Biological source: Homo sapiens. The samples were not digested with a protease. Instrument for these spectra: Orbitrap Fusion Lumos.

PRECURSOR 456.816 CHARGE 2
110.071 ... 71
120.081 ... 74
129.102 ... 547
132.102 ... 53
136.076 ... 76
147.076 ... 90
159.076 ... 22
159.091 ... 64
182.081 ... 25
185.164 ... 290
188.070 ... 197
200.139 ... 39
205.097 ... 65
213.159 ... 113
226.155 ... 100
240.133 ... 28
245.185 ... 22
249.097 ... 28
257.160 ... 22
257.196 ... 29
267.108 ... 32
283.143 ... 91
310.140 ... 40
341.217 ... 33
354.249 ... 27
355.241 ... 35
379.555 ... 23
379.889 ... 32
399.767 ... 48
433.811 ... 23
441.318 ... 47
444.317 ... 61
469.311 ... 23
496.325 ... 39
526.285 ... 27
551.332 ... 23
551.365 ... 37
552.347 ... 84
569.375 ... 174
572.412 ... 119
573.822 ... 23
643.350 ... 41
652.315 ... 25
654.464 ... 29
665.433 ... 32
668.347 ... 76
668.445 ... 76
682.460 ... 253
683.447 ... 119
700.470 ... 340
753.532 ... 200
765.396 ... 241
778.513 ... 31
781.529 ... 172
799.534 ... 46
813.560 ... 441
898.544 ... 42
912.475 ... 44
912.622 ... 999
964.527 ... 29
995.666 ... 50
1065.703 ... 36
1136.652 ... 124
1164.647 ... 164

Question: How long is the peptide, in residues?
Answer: 8 residues long.

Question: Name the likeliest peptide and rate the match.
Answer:
1. VLQKKAIL, 99%

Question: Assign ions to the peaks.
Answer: 132.102 y1; 185.164 a2; 213.159 b2; 226.155 b4-18(2+); 245.185 y2; 341.217 b3; 441.318 a4; 444.317 y4; 469.311 b4; 572.412 y5; 668.445 b6; 683.447 y6-17; 700.470 y6; 753.532 a7; 781.529 b7; 813.560 y7; 912.622 precursor